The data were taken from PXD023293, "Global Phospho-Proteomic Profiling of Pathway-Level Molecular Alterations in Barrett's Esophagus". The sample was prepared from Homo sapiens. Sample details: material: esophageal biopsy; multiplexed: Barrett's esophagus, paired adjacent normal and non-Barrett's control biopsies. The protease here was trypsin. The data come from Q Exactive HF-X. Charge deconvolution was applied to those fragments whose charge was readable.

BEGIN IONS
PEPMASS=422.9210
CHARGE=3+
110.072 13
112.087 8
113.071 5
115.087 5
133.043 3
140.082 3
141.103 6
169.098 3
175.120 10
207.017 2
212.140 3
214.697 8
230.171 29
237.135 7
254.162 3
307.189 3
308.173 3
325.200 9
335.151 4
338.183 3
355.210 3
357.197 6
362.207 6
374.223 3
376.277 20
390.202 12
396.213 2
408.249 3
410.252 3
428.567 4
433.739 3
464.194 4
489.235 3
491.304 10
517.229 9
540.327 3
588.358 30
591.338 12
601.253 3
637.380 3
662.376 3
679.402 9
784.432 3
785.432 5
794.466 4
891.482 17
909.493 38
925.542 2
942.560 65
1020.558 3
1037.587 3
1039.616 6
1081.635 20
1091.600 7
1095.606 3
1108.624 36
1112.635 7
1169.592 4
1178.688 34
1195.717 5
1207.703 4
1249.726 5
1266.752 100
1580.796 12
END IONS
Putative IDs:
  APRPTRPDK(tmt), confident, 99%
Mass error: +0.4 ppm
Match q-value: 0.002
Protein match: Large ribosomal subunit protein eL15 (RPL15, P61313)
Protein positions: 39-47
Taxon: Homo sapiens
Observed mass: 1265.741 Da
Order not shown by the fragments: P4-R6
Assignments: {"prec": 1266.752, "y6": 942.560, "y8-NH3": 1178.688, "y3": 588.358, "whole tag": 230.171, "y1": 376.277, "y7-NH3": 1081.635, "b8": 891.482, "y2": 491.304, "b6": 679.402, "b3": 325.200, "Imm-R-NH3": 112.087, "a2": 141.103, "y8": 1195.717, "internal RPT": 355.210, "b6-NH3": 662.376, "b3-H2O": 307.189, "b2": 169.098, "b3-NH3": 308.173, "y6-NH3": 925.542}